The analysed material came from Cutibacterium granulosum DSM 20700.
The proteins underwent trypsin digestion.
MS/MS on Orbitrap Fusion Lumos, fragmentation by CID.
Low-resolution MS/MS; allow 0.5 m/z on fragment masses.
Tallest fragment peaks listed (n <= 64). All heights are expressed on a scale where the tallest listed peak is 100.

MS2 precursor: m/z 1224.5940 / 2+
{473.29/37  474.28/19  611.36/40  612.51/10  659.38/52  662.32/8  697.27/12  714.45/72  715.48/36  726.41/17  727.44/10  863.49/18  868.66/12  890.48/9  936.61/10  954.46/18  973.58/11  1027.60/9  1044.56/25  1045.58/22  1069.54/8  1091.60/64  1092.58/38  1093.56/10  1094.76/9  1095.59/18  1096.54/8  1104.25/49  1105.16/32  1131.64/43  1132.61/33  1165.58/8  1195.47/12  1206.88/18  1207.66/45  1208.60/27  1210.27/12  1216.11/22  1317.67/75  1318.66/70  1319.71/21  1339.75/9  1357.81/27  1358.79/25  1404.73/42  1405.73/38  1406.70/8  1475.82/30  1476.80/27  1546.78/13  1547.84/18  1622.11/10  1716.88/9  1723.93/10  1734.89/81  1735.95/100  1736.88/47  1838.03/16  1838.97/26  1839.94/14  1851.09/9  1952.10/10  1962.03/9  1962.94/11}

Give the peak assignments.
611.36 is y5, 726.41 is y6, 863.49 is y7, 1091.60 is y9, 1317.67 is y11, 659.38 is y11++, 1404.73 is y12, 1475.82 is y13, 1546.78 is y14, 1734.89 is y16, 1104.25 is y20++, 714.45 is b6, 973.58 is b9, 1044.56 is b10, 1131.64 is b11, 1357.81 is b13, 1838.03 is b17, 1716.88 is y16-H2O, 1027.60 is b10-NH3, 1339.75 is b13-H2O, 612.51 is y5 iso1, 715.48 is b6 iso1, 727.44 is y6 iso1, 1092.58 is y9 iso1, 1132.61 is b11 iso1, 1318.66 is y11 iso1, 1358.79 is b13 iso1, 1405.73 is y12 iso1, 1476.80 is y13 iso1, 1735.95 is y16 iso1

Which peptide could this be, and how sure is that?
KLPIFDGMAASPEPMHDIHDAR - very strong